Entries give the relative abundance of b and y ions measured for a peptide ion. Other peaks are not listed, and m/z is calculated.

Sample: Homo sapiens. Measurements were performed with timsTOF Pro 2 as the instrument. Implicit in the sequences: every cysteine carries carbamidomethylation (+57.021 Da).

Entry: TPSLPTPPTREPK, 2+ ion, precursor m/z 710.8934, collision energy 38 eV
199.108	47	b2
286.140	91	b3
373.208	37	y3
399.224	26	b4
597.324	34	b6
694.377	18	b7
727.410	42	y6
824.462	25	y7
892.477	42	b9
925.510	47	y8
1022.563	100	y9
1048.579	21	b10
1135.647	5	y10
1177.621	43	b11
1222.679	10	y11

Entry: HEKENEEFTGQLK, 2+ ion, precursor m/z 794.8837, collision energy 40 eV
267.109	60	b2
395.204	51	b3
445.277	59	y4
524.246	78	b4
546.325	100	y5
693.393	67	y6
767.332	70	b6
822.436	32	y7
896.374	49	b7
951.478	47	y8
1043.443	44	b8
1065.521	49	y9
1144.491	40	b9
1194.564	31	y10
1201.512	64	b10
1322.659	24	y11
1329.571	42	b11
1451.701	22	y12

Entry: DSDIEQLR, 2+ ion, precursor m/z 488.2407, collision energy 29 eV
318.093	61	b3
431.177	20	b4
545.304	100	y4
658.388	56	y5
773.415	68	y6
860.447	29	y7

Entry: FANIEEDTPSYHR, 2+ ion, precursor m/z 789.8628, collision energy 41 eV
333.156	34	b3
446.240	63	b4
475.241	33	y3
562.273	22	y4
575.282	33	b5
659.326	100	y5
704.325	41	b6
760.374	18	y6
819.352	22	b7
875.401	42	y7
920.400	33	b8
1004.443	76	y8
1017.452	39	b9
1104.484	20	b10
1133.486	60	y9
1246.570	29	y10
1360.613	24	y11
1404.607	4	b12
1431.650	25	y12

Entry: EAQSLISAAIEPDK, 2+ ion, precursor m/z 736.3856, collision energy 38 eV
329.146	100	b3
359.193	50	y3
488.235	32	y4
529.262	70	b5
601.319	86	y5
672.356	77	y6
729.378	92	b7
743.393	70	y7
830.425	54	y8
943.509	69	y9
1056.594	22	y10
1143.626	12	y11
1210.631	46	b12

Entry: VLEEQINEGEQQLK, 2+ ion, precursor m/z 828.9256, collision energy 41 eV
342.202	79	b3
388.255	59	y3
471.245	82	b4
599.304	100	b5
645.357	52	y5
702.378	45	y6
712.388	64	b6
826.430	49	b7
831.421	18	y7
945.464	88	y8
955.473	22	b8
1012.495	41	b9
1058.548	75	y9
1186.606	46	y10
1269.596	8	b11
1315.649	32	y11
1397.654	37	b12
1444.691	34	y12
1510.738	8	b13

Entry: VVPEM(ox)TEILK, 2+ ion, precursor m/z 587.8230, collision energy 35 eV
260.197	43	y2
373.281	50	y3
502.324	29	y4
603.371	28	y5
750.407	52	y6
879.449	5	y7
976.502	100	y8

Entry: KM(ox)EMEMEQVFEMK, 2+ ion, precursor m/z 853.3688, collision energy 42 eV
278.153	73	y2
407.196	85	y3
554.264	60	y4
653.333	67	y5
665.263	62	b5
910.434	100	y7
1041.474	9	y8
1152.473	54	b9
1170.517	61	y9
1299.542	25	b10
1430.600	33	y11
1577.635	49	y12

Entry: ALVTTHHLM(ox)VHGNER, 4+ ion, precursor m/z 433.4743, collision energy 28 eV
418.204	40	y3
475.226	53	y4
554.769	36	y9++
612.285	58	y5
623.299	100	y10++
673.823	74	y11++
711.353	23	y6
724.347	87	y12++
760.410	71	b7
858.389	34	y7
971.473	44	y8

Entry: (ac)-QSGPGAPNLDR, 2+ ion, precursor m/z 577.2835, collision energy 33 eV
258.108	19	b2
315.130	20	b3
540.241	41	b6
742.384	24	y7
751.337	19	b8
839.437	13	y8
896.458	100	y9

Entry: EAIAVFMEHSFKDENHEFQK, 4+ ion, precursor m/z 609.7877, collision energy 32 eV
422.240	28	y3
466.217	48	y7++
688.341	4	y5
704.828	47	y11++
773.358	95	y12++
802.384	29	y6
837.879	37	y13++
903.399	72	y14++
931.427	26	y7
976.933	100	y15++
1026.468	15	y16++
1046.454	39	y8
1174.549	26	y9
1408.649	29	y11

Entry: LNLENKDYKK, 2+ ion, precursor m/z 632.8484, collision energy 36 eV
275.208	74	y2
438.271	100	y3
553.298	44	y4
795.436	98	y6
827.426	60	b7
924.479	56	y7
990.489	51	b8
1037.563	66	y8
1118.584	17	b9
1151.605	14	y9

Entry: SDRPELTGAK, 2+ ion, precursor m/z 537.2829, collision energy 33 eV
275.171	33	y3
359.167	32	b3
376.219	49	y4
456.220	60	b4
489.303	37	y5
585.263	16	b5
618.346	48	y6
698.347	62	b6
715.398	94	y7
799.394	100	b7
856.416	86	b8
871.500	52	y8
927.453	51	b9

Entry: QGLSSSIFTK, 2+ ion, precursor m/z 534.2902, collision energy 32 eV
299.171	61	b3
386.203	46	b4
395.229	100	y3
508.313	11	y4
560.267	35	b6
595.345	92	y5
673.352	60	b7
682.377	86	y6
769.409	54	y7
882.493	38	y8
939.515	68	y9